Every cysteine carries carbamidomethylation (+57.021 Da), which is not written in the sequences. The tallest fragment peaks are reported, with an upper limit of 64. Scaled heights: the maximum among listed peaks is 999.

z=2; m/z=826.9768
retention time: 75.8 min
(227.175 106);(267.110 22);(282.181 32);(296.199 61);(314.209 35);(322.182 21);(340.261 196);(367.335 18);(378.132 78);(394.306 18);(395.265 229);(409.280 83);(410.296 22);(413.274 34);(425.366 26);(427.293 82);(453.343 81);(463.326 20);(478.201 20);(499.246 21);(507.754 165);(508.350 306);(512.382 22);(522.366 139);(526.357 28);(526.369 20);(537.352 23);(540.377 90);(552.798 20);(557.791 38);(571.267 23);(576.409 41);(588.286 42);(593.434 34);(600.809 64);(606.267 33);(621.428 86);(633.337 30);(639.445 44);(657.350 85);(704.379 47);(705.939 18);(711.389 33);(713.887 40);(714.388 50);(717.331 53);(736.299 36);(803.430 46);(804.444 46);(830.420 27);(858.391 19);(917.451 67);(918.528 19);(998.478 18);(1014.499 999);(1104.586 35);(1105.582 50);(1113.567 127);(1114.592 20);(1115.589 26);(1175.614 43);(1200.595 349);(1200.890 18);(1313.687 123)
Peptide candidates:
1. LLLISVPSIEHEFR: tentative
2. LLIISVPSIEHEFR: tentative
I/L variants: identical fragment masses.
Peaks accounted for (top candidate): [(227.175, "b2"), (267.110, "int(EH)"), (296.199, "int(LIS-H2O)"), (314.209, "int(LIS)"), (322.182, "y2"), (340.261, "b3"), (413.274, "int(LISV)"), (427.293, "int(LLIS)"), (453.343, "b4"), (499.246, "y8-NH3 2+"), (507.754, "y8 2+"), (512.382, "a5"), (522.366, "b5-H2O"), (540.377, "b5"), (571.267, "y4-NH3"), (588.286, "y4"), (600.809, "y10 2+"), (621.428, "b6-H2O"), (639.445, "b6"), (657.350, "y11 2+"), (713.887, "y12 2+"), (714.388, "y12 2+ M+1"), (717.331, "y5"), (830.420, "y6"), (917.451, "y7"), (1014.499, "y8"), (1113.567, "y9"), (1200.595, "y10"), (1313.687, "y11")]

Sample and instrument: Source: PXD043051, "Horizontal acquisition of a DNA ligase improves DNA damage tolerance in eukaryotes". Material from Adineta vaga was analysed. Proteolysis was carried out with trypsin. Data were collected on timsTOF Pro.